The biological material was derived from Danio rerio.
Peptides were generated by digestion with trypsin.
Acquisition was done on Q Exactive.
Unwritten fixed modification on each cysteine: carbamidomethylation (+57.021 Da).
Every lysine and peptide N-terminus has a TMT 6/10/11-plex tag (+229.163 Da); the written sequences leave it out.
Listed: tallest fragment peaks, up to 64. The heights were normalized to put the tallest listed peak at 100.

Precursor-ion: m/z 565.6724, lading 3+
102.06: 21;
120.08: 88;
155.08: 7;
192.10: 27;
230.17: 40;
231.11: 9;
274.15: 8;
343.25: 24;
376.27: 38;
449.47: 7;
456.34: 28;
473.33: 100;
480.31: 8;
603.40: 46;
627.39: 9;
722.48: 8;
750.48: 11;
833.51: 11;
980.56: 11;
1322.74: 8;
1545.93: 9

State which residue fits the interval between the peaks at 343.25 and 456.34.
Observed difference: 113.09. Matching residue: leucine or isoleucine (L/I). Residue mass: 113.08.

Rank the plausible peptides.
LLFFTEELPK
Posterior probability: 99%
Close rivals: nothing close

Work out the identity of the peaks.
376.27 is y1, 473.33 is y2, 343.25 is b1, 456.34 is b2, 603.40 is b3, 750.48 is b4, 980.56 is b6, 833.51 is b5-H2O, 722.48 is a4, 102.06 is Imm-E, 120.08 is Imm-F, 230.17 is tag ion